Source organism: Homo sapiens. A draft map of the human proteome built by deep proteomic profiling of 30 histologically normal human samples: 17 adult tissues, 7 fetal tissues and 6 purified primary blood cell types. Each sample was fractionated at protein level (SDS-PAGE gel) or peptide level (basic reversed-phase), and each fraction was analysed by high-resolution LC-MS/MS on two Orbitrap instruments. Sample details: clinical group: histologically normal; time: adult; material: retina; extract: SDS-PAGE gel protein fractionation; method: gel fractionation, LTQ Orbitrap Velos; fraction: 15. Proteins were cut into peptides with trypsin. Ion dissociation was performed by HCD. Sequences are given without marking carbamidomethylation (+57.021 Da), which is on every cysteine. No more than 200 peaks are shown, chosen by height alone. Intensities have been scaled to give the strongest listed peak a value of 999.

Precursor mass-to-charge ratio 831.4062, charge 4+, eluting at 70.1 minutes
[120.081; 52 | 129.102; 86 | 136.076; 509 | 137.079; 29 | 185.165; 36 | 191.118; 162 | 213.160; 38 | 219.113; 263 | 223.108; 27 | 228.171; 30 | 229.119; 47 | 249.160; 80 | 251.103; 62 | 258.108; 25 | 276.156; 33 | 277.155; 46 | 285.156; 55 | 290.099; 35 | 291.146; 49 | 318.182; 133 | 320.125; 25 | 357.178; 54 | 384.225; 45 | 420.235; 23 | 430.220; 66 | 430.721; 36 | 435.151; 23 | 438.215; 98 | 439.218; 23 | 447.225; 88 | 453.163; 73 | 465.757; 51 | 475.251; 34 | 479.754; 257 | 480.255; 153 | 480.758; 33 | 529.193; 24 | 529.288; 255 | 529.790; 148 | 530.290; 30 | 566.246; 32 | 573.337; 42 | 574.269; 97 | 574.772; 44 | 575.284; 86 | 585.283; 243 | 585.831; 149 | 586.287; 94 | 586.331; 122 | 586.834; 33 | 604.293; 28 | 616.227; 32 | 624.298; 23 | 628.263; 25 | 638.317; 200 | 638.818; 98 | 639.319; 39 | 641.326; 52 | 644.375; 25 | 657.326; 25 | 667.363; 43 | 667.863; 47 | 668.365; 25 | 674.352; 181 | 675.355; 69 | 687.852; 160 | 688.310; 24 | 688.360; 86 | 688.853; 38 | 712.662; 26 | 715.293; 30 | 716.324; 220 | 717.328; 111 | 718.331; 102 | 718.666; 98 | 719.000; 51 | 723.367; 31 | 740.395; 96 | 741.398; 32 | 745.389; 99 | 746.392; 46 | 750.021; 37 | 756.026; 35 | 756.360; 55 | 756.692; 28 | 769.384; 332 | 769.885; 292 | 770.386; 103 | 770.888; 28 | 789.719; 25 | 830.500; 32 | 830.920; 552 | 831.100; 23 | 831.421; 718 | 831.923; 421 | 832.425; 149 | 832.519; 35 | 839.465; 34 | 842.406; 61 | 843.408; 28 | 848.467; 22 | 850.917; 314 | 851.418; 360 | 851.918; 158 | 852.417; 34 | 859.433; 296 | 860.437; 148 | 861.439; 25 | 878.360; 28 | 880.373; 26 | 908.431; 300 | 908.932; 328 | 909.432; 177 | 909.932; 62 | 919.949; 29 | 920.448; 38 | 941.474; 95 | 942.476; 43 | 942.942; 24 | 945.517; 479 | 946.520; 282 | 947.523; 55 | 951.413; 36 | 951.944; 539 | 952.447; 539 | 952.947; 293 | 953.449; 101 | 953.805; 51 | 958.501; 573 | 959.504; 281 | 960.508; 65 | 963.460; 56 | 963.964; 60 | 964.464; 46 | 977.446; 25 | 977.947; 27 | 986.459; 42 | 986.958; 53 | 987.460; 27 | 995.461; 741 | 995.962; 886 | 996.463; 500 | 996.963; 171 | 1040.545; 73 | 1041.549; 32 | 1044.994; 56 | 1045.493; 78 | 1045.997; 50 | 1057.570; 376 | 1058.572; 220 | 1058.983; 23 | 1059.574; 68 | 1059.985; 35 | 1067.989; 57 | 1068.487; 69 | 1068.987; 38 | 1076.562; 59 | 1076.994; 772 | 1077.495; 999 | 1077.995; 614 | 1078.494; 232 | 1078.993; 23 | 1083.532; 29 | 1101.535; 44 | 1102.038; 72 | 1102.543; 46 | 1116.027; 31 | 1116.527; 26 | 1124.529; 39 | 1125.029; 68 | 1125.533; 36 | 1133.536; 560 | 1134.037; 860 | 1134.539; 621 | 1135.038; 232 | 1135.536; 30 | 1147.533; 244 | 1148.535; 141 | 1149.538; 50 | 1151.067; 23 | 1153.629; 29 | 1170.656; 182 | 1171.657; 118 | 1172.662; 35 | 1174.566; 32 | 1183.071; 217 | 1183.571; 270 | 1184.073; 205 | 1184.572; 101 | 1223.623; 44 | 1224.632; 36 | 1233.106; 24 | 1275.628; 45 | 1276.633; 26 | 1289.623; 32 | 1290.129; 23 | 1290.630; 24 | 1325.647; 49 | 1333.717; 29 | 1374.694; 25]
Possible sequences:
- AFVEQVANVVLYSSDYYVKPVAM[+15.9949]EEAQEK [confident]
Modifications: oxidation on M23 | Elemental formula: C150H228N34O49S | Calculated monoisotopic mass: 3321.6115 Da | Mass error: -4.8 ppm | Cleavages seen: 23 of 28 | From protein: S-arrestin (SAG, P10523) | Measured neutral mass: 3321.596 Da | Residues the ladder does not order: A1-F2, P20-V21, M23-E24, A26-Q27, E28-K29
Fragment assignments:
- 1077.495: y18++ M+1
- 995.962: y17++ M+1
- 1134.037: y19++ M+1
- 1076.994: y18++
- 995.461: y17++
- 1134.539: y19++ M+2
- 1077.995: y18++ M+2
- 958.501: b9
- 1133.536: y19++
- 951.944: y16++
- 952.447: y16++ M+1
- 136.076: imm(Y)
- 996.463: y17++ M+2
- 1057.570: b10
- 851.418: y14++ M+1
- 769.384: y13++
- 908.932: y15++ M+1
- 850.917: y14++
- 908.431: y15++
- 859.433: b8
- 952.947: y16++ M+2
- 769.885: y13++ M+1
- 959.504: b9 M+1
- 1183.571: y20++ M+1
- 219.113: b2
- 1147.533: y10
- 1078.494: y18++ M+3
- 1135.038: y19++ M+3
- 1058.572: b10 M+1
- 1183.071: y20++
- 1184.073: y20++ M+2
- 638.317: y11++
- 1170.656: b11
- 674.352: b6
- 909.432: y15++ M+2
- 996.963: y17++ M+3
- 191.118: a2
- 687.852: y12++
- 851.918: y14++ M+2
- 860.437: b8 M+1
- 1148.535: y10 M+1
- 318.182: b3
- 1171.657: b11 M+1
- 770.386: y13++ M+2
- 953.449: y16++ M+3
- 1184.572: y20++ M+3
- 745.389: b7
- 638.818: y11++ M+1
- 574.269: y10++
- 941.474: b9-NH3
- 447.225: b4
- 129.102: y1-H2O
- 575.284: b5
- 688.360: y12++ M+1
- 249.160: internal-LY-CO
- 1045.493: y18-CH4SO++ M+1
- 1040.545: b10-NH3
- 453.163: internal-YSSD
- 1102.038: y19-CH4SO++ M+1
- 1068.487: y18-H2O++ M+1
- 675.355: b6 M+1
- 1125.029: y19-NH3++
- 1059.574: b10 M+2
- 960.508: b9 M+2
- 909.932: y15++ M+3
- 251.103: internal-YS
- 842.406: b8-NH3
- 963.964: y17-CH4SO++ M+1
- 1067.989: y18-H2O++
- 963.460: y17-CH4SO++
- 1044.994: y18-CH4SO++
- 285.156: internal-VAN
- 756.360: y19+++ M+1
- 357.178: internal-VEQ
- 986.958: y17-H2O++ M+1
- 120.081: imm(F)
- 1149.538: y10 M+2
- 1045.997: y18-CH4SO++ M+2
- 229.119: internal-VE
- 277.155: internal-LY
- 746.392: b7 M+1
- 1102.543: y19-CH4SO++ M+2
- 964.464: y17-CH4SO++ M+2
- 384.225: internal-VANV
- 1275.628: y11
- 1101.535: y19-CH4SO++
- 574.772: y10++ M+1
- 942.476: b9-NH3 M+1
- 986.459: y17-H2O++
- 639.319: y11++ M+2
- 1124.529: y19-H2O++
- 1068.987: y18-H2O++ M+2
- 213.160: internal-VL
- 920.448: y16-CH4SO++ M+1
- 1125.533: y19-NH3++ M+1
- 951.413: y8
- 185.165: internal-VL-CO
- 290.099: internal-SSD
- 756.026: y19+++
- 1172.662: b11 M+2
- 475.251: y4
- 852.417: y14++ M+3
- 276.156: y2
- 1041.549: b10-NH3 M+1
- 1289.623: y22++
- 1174.566: y20-NH3++
- 228.171: internal-VK
- 137.079: imm(Y) M+1
- 919.949: y16-CH4SO++
- 1153.629: b11-NH3
- 1083.532: y10-CH4SO
- 1333.717: b12
- 756.692: y19+++ M+2
- 604.293: y5
- 843.408: b8-NH3 M+1
- 770.888: y13++ M+3
- 223.108: internal-YS-CO
- 987.460: y17-H2O++ M+2
- 880.373: y7
- 1276.633: y11 M+1
- 657.326: b6-NH3
- 1374.694: y12
- 861.439: b8 M+2
- 258.108: internal-EQ
- 529.193: internal-SDYY
- 942.942: y16-H2O++
- 1290.630: y22++ M+2
- 1290.129: y22++ M+1
- 1151.067: y20-CH4SO++